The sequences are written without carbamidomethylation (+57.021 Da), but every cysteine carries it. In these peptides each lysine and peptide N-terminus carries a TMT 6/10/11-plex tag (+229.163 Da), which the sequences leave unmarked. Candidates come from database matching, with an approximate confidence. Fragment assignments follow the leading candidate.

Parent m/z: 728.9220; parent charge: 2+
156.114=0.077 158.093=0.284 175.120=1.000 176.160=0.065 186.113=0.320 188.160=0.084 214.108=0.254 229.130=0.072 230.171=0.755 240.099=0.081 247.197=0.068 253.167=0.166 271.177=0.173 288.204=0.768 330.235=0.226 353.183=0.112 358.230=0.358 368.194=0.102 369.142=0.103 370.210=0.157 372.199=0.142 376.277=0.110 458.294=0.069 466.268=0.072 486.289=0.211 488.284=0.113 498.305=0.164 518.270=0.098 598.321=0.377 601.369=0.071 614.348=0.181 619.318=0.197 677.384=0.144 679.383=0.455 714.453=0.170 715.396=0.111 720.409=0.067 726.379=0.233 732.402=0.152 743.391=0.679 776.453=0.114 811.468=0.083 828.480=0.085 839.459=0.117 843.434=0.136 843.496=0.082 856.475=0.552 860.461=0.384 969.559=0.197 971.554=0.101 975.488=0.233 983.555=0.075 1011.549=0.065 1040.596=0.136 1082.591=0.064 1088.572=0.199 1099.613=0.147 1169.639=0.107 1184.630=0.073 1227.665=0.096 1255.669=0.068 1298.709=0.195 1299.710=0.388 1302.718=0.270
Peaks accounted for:
  175.120 y1
  288.204 y2
  488.284 y4
  601.369 y5
  714.453 y6
  843.496 y7
  971.554 y8
  1099.613 y9
  358.230 b1
  486.289 b2
  614.348 b3
  743.391 b4
  856.475 b5
  969.559 b6
  1040.596 b7
  1169.639 b8
  158.093 y1-NH3
  271.177 y2-NH3
  1082.591 y9-NH3
  330.235 a1
  458.294 a2
  715.396 a4
  828.480 a5
  720.409 parent-NH3^2
  230.171 whole tag
Candidate: QQQELIAELR (almost certain)
PTMs: only the fixed ones | Molecular formula: C60[13C]4H110N17[15N]O20 | Calculated mass: 1455.8248 Da | Matched intensity: 52% | Backbone bonds with an ion: 9 of 9 | Neutral mass: 1455.829 Da

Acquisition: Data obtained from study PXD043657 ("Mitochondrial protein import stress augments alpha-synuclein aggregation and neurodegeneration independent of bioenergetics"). The sample comes from Mus musculus. Experimental condition: material: spinal cord, Triton X-100 insoluble fraction; extract: 0.5% Triton X-100 insoluble fraction. Peptides were produced with trypsin as the protease. Spectra from Orbitrap Fusion Lumos.